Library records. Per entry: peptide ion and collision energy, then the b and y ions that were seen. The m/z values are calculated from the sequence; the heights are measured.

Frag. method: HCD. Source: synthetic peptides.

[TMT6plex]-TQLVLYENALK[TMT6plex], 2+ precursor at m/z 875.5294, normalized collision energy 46
(331.218 49) b1
(376.276 31) y1
(459.276 100) b2
(489.360 11) y2
(560.397 6) y3
(572.361 71) b3
(671.429 45) b4
(674.440 6) y4
(784.513 19) b5
(803.482 3) y5
(947.576 4) b6
(966.546 2) y6
(1076.619 3) b7
(1079.630 1) y7
(1190.662 1) b8

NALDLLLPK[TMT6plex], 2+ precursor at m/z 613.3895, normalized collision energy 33
(186.087 10) b2
(299.171 10) b3
(376.276 13) y1
(414.198 16) b4
(473.328 100) y2
(527.282 9) b5
(586.413 29) y3
(640.366 4) b6
(699.497 15) y4
(812.581 6) y5
(927.608 7) y6

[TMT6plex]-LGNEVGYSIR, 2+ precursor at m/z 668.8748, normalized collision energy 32
(175.119 100) y1
(288.203 11) y2
(343.254 51) b1
(375.235 8) y3
(400.276 13) b2
(514.319 17) b3
(538.298 5) y4
(595.320 22) y5
(643.361 83) b4
(694.388 58) y6
(742.430 51) b5
(799.451 71) b6
(823.431 13) y7
(937.474 15) y8
(962.514 47) b7
(994.495 97) y9
(1049.547 59) b8
(1162.631 35) b9

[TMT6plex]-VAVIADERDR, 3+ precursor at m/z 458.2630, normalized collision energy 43
(175.119 44) y1
(223.627 19) y3^2
(288.148 100) y4^2
(290.146 26) y2
(329.239 34) b1
(345.662 2) y5^2
(381.180 1) y6^2
(400.276 86) b2
(437.723 3) y7^2
(487.257 3) y8^2
(499.344 54) b3
(522.775 6) y9^2
(575.290 2) y4
(599.835 1) b9^2
(612.428 9) b4
(683.465 2) b5
(761.354 1) y6
(798.492 6) b6

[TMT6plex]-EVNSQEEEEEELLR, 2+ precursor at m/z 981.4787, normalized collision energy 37
(175.119 68) y1
(288.203 9) y2
(359.213 100) b1
(401.287 31) y3
(458.281 37) b2
(523.754 2) y8^2
(530.330 28) y4
(572.324 35) b3
(659.372 42) y5
(787.415 26) b5
(788.415 26) y6
(916.457 28) b6
(917.457 25) y7
(1045.500 23) b7
(1046.500 22) y8
(1174.542 17) b8
(1175.543 17) y9
(1303.601 18) y10
(1390.633 16) y11
(1432.628 9) b10
(1504.676 19) y12
(1561.670 10) b11
(1603.745 19) y13
(1674.754 3) b12
(1787.838 6) b13

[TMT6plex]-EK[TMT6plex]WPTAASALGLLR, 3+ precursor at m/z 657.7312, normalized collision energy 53
(175.119 100) y1
(288.203 12) y2
(358.739 31) b2^2
(359.213 68) b1
(365.235 4) y7^2
(401.287 4) y3
(451.779 30) b3^2
(458.309 13) y4
(500.305 3) b4^2
(550.829 28) b5^2
(571.393 7) y5
(586.347 22) b6^2
(621.866 20) b7^2
(642.430 4) y6
(665.382 8) b8^2
(716.471 11) b2
(729.462 6) y7
(800.499 5) y8
(871.536 7) y9
(902.550 3) b3
(972.584 3) y10
(1069.636 7) y11

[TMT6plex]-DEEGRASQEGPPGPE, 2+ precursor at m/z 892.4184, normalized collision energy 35
(245.113 44) y2
(302.135 7) y3
(345.197 30) b1
(399.187 36) y4
(474.240 18) b2
(487.741 2) b7^2
(496.240 92) y5
(551.770 12) b8^2
(553.262 24) y6
(603.282 21) b3
(616.291 54) b9^2
(644.802 55) b10^2
(660.304 4) b4
(682.304 4) y7
(693.328 100) b11^2
(741.855 30) b12^2
(770.365 65) b13^2
(810.363 2) y8
(816.405 8) b5
(818.892 12) b14^2
(897.395 2) y9
(974.474 4) b7
(1102.533 8) b8
(1124.533 3) y11
(1181.555 24) y12
(1231.575 34) b9
(1288.597 42) b10
(1310.597 18) y13
(1385.649 8) b11
(1439.640 24) y14
(1539.724 11) b13

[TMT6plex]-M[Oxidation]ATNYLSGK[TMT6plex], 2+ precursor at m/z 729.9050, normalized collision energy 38
(376.276 40) y1
(377.206 26) b1
(433.297 62) y2
(448.243 9) b2
(520.329 100) y3
(549.290 3) b3
(633.413 48) y4
(663.333 12) b4
(796.477 27) y5
(826.397 5) b5
(910.520 38) y6
(1011.567 19) y7
(1082.604 26) y8

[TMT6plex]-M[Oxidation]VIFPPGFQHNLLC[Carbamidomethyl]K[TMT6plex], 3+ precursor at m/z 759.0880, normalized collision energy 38
(376.276 55) y1
(377.206 18) b1
(476.274 23) b2
(507.292 30) y6^2
(536.306 91) y2
(589.358 50) b3
(649.390 86) y3
(700.373 9) b10^2
(721.892 13) y10^2
(736.427 100) b4
(757.395 15) b11^2
(762.474 53) y4
(770.419 55) y11^2
(813.937 3) b12^2
(833.479 3) b5
(843.953 5) y12^2
(876.517 64) y5
(987.553 11) b7
(1013.576 23) y6
(1134.622 5) b8
(1262.681 6) b9
(1345.725 4) y9
(1442.778 6) y10
(1539.830 3) y11

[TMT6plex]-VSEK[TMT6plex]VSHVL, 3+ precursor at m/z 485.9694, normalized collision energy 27
(132.102 1) y1
(231.170 14) y2
(368.229 3) y3
(451.789 5) b4^2
(455.261 2) y4
(501.323 14) b5^2
(544.839 66) b6^2
(613.369 100) b7^2
(662.903 2) b8^2

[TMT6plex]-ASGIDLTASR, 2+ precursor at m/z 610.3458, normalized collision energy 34
(175.119 61) y1
(262.151 8) y2
(301.207 42) b1
(333.188 7) y3
(388.239 13) b2
(434.236 6) y4
(445.261 11) b3
(547.320 100) y5
(558.345 13) b4
(662.347 4) y6
(673.372 73) b5
(775.431 1) y7
(786.456 12) b6
(832.452 5) y8
(887.504 9) b7
(919.484 14) y9
(958.541 6) b8
(1045.573 6) b9

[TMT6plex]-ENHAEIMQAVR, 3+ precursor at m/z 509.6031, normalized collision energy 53
(175.119 28) y1
(274.187 3) y2
(305.661 30) b3^2
(341.180 7) b4^2
(345.224 7) y3
(359.213 68) b1
(405.701 5) b5^2
(473.256 100) b2
(604.324 5) y5
(610.315 8) b3
(717.408 2) y6

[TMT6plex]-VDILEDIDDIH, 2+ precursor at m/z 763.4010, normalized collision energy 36
(156.077 100) y1
(269.161 16) y2
(329.239 8) b1
(384.188 4) y3
(444.266 26) b2
(499.215 2) y4
(557.350 16) b3
(612.299 1) y5
(670.434 12) b4
(799.476 8) b5
(914.503 20) b6
(1027.587 2) b7
(1142.614 4) b8
(1257.641 20) b9
(1370.725 2) b10

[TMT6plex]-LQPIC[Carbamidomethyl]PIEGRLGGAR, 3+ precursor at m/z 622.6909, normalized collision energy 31
(175.119 42) y1
(343.254 48) b1
(343.706 82) y7^2
(360.199 7) y4
(471.313 100) b2
(473.283 12) y5
(513.296 16) y10^2
(681.450 44) b4
(686.406 5) y7
(697.395 9) b10^2
(698.380 84) y13^2
(762.409 50) y14^2
(810.958 5) b13^2
(815.448 5) y8
(841.480 38) b5
(846.477 32) b14^2
(1025.585 9) y10
(1051.617 6) b7
(1180.660 24) b8